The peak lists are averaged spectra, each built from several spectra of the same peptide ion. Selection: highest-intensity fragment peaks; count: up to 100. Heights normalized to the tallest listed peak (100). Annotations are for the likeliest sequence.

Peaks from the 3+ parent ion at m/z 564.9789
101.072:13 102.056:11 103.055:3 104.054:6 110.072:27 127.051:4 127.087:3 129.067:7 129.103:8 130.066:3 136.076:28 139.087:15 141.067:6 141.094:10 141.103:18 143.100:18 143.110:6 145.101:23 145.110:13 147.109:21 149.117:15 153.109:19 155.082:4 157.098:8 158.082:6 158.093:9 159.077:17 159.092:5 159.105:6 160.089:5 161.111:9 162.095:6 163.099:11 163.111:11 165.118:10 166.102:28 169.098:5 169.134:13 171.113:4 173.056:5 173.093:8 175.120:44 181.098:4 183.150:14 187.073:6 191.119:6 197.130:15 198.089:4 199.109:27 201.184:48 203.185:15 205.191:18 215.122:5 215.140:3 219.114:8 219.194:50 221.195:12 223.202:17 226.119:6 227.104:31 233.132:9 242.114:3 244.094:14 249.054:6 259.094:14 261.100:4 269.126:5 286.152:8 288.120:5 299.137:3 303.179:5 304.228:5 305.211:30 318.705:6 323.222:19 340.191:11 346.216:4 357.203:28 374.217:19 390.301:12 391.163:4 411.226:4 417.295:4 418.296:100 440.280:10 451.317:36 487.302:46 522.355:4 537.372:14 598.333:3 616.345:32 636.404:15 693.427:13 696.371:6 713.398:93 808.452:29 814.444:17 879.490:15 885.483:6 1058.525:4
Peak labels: 418.296 is b1, 713.398 is y6, 487.302 is y4, 175.120 is y1, 616.345 is y5, 305.211 is tag ion, 808.452 is b5, 357.203 is y6++, 374.217 is y3, 814.444 is y7, 636.404 is b3, 879.490 is b6, 537.372 is a2, 244.094 is internal AGN(deam), 693.427 is b4, 101.072 is immonium Q, 390.301 is a1, 102.056 is immonium E, 340.191 is internal PEL, 158.093 is y1-NH3, 286.152 is y2-NH3, 696.371 is y6-NH3, 885.483 is y8, 303.179 is y2, 288.120 is internal N(deam)AT, 391.163 is internal FAGN(deam), 411.226 is internal PELA, 598.333 is y5-H2O
Best candidate: (itraq8)-LFAGN(deam)ATPELAQR
Probability correct: 99%
Lower-ranked matches: none in contention
Backbone bonds with an ion: 11 of 12 | Protein's organism: Escherichia coli | Order not shown by the fragments: F2-A3

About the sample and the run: Taxonomy: Escherichia coli. Frag. method: HCD.